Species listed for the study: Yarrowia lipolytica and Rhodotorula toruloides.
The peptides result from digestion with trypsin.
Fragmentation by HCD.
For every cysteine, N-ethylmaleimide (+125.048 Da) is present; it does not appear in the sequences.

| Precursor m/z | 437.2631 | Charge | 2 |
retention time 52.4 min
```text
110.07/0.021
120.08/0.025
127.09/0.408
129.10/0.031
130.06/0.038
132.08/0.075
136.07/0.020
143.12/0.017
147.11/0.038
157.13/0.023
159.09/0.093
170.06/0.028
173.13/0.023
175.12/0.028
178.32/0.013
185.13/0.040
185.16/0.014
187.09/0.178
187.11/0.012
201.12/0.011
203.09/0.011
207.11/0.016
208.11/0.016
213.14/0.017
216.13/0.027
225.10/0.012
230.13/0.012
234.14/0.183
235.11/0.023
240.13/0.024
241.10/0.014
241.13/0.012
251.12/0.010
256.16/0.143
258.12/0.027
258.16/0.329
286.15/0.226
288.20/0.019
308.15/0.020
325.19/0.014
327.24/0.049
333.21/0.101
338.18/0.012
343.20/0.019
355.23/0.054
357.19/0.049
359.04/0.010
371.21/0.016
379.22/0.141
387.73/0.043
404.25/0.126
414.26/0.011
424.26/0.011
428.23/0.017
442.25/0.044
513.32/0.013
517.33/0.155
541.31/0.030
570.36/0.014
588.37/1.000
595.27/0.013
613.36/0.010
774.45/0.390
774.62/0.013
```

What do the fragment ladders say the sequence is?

For precursor m/z 437.2631 and charge 2+: neutral mass 872.512 Da.

y series, read from the C-terminus, beginning at water plus a proton (19.018):
y1 147.11: +128.09 = K
y2 234.14: +87.03 = S
y3 333.21: +99.07 = V
y4 404.25: +71.04 = A
y5 517.33: +113.08 = L/I
y6 588.37: +71.04 = A
y7 774.45: +186.08 = W
Step from the last y ion to MH+: 99.07 = V

b ladder from the N-terminus, baseline proton = 1.007:
b2 286.15: +285.14 = tentatively E + R, or V + W, order unknown
b3 357.19: +71.04 = A
b5 541.31: +184.12 = tentatively A + L/I, order unknown
What remains between the final b ion and the whole peptide (MH+, less water)? 314.20 = residues left unassigned

The matched peptide reads VWALAVSK and has a calculated mass of 872.512 Da. The steps do not tell L from I, so the letters chosen there are not shown by the ladders.

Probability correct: 99%
Assigned peaks: 129.10 [y1-H2O], 147.11 [y1], 157.13 [internal AL-CO], 159.09 [imm(W)], 185.13 [internal AL], 187.11 [internal VS], 216.13 [y2-H2O], 230.13 [internal WA-CO], 234.14 [y2], 256.16 [internal ALA], 258.12 [internal WA], 258.16 [a2], 286.15 [b2], 333.21 [y3], 355.23 [internal ALAV], 357.19 [b3], 379.22 [y7-NH3²⁺], 387.73 [y7²⁺], 404.25 [y4], 513.32 [a5], 517.33 [y5], 541.31 [b5], 570.36 [y6-H2O], 588.37 [y6], 774.45 [y7]